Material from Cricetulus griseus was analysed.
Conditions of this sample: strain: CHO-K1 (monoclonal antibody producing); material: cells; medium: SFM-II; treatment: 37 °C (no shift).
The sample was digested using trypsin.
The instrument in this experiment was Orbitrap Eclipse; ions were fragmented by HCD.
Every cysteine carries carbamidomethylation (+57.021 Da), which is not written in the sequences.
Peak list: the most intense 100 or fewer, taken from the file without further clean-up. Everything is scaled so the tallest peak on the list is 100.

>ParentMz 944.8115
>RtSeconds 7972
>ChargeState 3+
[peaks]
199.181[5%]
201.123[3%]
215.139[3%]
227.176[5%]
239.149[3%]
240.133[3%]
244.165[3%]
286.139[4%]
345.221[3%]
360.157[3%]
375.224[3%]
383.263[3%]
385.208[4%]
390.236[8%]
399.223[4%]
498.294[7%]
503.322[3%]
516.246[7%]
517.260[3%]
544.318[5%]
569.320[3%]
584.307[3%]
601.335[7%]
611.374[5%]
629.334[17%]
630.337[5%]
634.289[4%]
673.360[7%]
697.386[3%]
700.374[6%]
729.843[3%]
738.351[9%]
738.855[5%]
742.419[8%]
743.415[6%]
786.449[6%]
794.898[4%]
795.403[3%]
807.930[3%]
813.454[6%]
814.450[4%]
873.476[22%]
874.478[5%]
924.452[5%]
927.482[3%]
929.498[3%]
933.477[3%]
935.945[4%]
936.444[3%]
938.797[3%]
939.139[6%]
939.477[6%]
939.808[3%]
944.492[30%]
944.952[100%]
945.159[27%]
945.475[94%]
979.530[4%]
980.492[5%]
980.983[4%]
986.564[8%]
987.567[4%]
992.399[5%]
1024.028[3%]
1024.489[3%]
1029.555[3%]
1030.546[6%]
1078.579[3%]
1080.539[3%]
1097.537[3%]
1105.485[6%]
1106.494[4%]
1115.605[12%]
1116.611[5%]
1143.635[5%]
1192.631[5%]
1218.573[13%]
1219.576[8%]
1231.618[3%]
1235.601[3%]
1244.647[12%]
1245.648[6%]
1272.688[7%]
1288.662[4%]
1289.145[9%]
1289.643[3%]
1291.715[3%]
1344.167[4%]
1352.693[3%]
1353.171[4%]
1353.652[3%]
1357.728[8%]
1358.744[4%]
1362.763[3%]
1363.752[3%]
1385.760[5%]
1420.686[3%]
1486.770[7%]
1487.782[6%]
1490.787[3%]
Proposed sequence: KQDFDENDILKELEELSLEAQGIR
Estimated confidence: 99%
Competing matches: -
Chemical formula: C122H198N32O45 | Theoretical neutral mass: 2831.4189 Da | Precursor error: -2.2 ppm | Explained intensity: 34% | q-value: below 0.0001 | From protein: Eukaryotic translation initiation factor 5B (Eif5b, A0A8C2LV21) | Species: Cricetulus griseus | Neutral mass: 2831.413 Da | Order taken from the database: D3-D5, E6-D8, A20-Q21, G22-R24
Peak labels: 199.181 -> IL-CO internal, 201.123 -> LS internal, 227.176 -> IL internal, 239.149 -> b2-H2O, 240.133 -> b2-NH3, 345.221 -> y3, 385.208 -> y7-NH3++, 544.318 -> y5, 634.289 -> b5, 673.360 -> y6, 729.843 -> b12-NH3++, 738.351 -> b12++, 738.855 -> b12++ 13C, 786.449 -> y7, 794.898 -> b13++, 795.403 -> b13++ 13C, 807.930 -> y14++, 873.476 -> y8, 874.478 -> y8 13C, 938.797 -> parent-H2O+++, 939.139 -> parent-NH3+++, 939.477 -> parent-NH3+++ 13C, 939.808 -> parent-NH3+++ 13C2, 980.492 -> b16++, 986.564 -> y9, 987.567 -> y9 13C, 992.399 -> b8, 1080.539 -> b18++, 1105.485 -> b9, 1106.494 -> b9 13C, 1115.605 -> y10, 1116.611 -> y10 13C, 1218.573 -> b10, 1219.576 -> b10 13C, 1235.601 -> b21-H2O++, 1244.647 -> y11, 1245.648 -> y11 13C, 1288.662 -> y22++, 1344.167 -> y23-NH3++, 1352.693 -> y23++, 1357.728 -> y12, 1486.770 -> y13, 1487.782 -> y13 13C